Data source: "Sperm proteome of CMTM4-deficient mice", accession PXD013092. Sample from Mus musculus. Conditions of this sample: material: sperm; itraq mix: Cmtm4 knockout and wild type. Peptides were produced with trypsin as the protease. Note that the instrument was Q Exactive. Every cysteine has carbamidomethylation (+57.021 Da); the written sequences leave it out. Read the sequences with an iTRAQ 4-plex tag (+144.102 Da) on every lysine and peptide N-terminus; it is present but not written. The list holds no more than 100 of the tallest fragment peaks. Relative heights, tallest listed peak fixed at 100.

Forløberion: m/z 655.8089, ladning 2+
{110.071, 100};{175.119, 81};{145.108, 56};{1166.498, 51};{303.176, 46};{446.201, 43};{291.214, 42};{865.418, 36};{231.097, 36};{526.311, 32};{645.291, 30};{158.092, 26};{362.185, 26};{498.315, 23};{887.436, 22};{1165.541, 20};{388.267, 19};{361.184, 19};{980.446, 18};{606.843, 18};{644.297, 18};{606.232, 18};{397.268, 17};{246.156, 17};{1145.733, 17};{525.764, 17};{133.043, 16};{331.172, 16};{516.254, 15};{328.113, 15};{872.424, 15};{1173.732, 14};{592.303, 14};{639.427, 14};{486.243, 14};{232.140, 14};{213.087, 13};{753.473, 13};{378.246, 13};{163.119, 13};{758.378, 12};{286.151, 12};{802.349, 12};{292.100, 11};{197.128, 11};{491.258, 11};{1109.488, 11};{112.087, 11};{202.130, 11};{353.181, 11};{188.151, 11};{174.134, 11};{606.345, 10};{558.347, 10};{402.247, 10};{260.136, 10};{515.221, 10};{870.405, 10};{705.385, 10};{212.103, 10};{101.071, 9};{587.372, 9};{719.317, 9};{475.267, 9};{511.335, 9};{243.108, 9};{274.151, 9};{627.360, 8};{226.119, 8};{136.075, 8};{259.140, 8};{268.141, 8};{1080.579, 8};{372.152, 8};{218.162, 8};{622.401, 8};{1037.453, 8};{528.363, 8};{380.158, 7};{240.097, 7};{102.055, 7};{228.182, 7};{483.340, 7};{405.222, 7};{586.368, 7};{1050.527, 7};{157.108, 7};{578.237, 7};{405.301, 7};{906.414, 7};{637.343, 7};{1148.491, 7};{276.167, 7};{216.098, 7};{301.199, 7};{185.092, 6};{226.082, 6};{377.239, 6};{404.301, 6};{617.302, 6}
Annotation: 175.119: y1 +R; 276.167: y2 +T; 491.258: y4 +SQ; 592.303: y5 +T; 705.385: y6 +L; 865.418: y7 +C; 980.446: y8 +D; 1109.488: y9 +E; 202.130: b1 +G; 331.172: b2 +E; 446.201: b3 +D; 606.232: b4 +C; 719.317: b5 +L; 157.108: y1-18; 158.092: y1-17; 259.140: y2-17; 802.349: b6-18; 174.134: a1; 303.176: a2; 578.237: a4; 101.071: immonium Q; 102.055: immonium E; 112.087: immonium R-17; 133.043: immonium C(cam); 145.108: cleaved tag
Ranked matches:
- GEDCLTSQTR	very strong, 99%
Modifications: only the fixed ones
Theoretical neutral mass: 1309.6054 Da
Matched intensity: 32%
Backbone bonds with an ion: 8 of 9
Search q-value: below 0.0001
Source protein: DnaJ homolog subfamily C member 10 (Dnajc10, Q9DC23)
Position in protein: 267-276
Taxon: Mus musculus
Order not fixed by the main ion series: S7-Q8